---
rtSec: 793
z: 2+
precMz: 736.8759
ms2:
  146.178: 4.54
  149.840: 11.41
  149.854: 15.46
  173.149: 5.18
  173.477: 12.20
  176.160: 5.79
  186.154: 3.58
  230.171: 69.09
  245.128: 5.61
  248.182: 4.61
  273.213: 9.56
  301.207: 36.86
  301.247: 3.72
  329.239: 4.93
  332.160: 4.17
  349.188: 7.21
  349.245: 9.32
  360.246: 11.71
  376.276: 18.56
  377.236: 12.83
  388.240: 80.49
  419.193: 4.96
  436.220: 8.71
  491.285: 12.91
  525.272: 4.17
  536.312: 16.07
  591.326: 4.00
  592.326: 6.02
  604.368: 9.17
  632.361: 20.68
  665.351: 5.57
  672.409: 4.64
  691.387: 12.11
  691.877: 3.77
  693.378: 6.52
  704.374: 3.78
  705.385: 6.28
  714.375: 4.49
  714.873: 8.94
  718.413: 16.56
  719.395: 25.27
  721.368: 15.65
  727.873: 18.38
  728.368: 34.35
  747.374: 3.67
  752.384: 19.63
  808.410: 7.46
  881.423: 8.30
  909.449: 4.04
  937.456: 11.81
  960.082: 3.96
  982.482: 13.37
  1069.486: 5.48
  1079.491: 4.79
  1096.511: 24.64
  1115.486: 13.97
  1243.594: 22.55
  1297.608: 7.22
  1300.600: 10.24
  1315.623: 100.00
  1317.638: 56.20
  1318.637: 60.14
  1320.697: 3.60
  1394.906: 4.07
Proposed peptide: [TMT6plex]-FNTESEC[Carbamidomethyl]K[TMT6plex] (confidence 0.99)
Elemental formula: C57[13C]8H103N13[15N]2O21S | Mass error: -0.7 ppm | Explained intensity: 33% | Bonds covered: 7 of 7 | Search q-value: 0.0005 | From protein: RRM domain-containing protein (CHLRE_02g101950v5, A0A2K3E2C0) | Protein positions: 109-116 | Observed mass: 1471.737 Da
Assigned peaks: whole tag 230.17 | a1 349.25 | y1 376.28 | b1 377.24 | b2 491.29 | y2 536.31 | b3 592.33 | y3 665.35 | a4 693.38 | b4 721.37 | precursor-H2O++ 727.87 | precursor-NH3++ 728.37 | y4 752.38 | b5 808.41 | y5 881.42 | a6 909.45 | b6 937.46 | y6 982.48 | y7-NH3 1079.49 | y7 1096.51

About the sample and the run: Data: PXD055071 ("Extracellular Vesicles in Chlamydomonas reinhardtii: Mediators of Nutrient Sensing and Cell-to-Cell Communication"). The sample material stems from Chlamydomonas reinhardtii. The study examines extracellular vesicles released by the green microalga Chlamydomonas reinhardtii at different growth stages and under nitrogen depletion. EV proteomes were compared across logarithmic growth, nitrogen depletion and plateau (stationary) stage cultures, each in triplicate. The sample: material: extracellular vesicles from culture medium. The protease here was trypsin. Fragmentation by HCD; spectra measured on Orbitrap Fusion.